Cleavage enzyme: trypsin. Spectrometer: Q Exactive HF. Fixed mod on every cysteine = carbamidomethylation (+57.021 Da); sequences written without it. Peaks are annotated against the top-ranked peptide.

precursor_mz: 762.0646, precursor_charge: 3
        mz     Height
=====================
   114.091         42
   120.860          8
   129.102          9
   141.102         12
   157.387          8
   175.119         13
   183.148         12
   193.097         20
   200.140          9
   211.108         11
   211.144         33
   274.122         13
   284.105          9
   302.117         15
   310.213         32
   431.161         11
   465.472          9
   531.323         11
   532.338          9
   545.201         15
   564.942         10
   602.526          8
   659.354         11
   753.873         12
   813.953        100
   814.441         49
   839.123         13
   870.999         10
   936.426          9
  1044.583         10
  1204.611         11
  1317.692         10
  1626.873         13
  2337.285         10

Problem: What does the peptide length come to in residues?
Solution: The peptide has 19 residues.

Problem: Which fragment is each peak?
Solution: 813.953 y14++ | 114.091 a1 | 211.144 int(IP) | 310.213 int(PIV) | 545.201 b4 | 302.117 b2 | 274.122 a2 | 175.119 y1 | 183.148 int(IP-CO) | 659.354 y11++ | 431.161 b3 | 1204.611 y10 | 531.323 y4 | 1044.583 y9 | 1317.692 y11 | 284.105 b2-H2O

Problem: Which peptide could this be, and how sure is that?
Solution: [Acetyl]-VCENIPIVLCGNKVDIKDR (85%)

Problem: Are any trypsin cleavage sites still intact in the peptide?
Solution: 2 missed, following K13 and K17.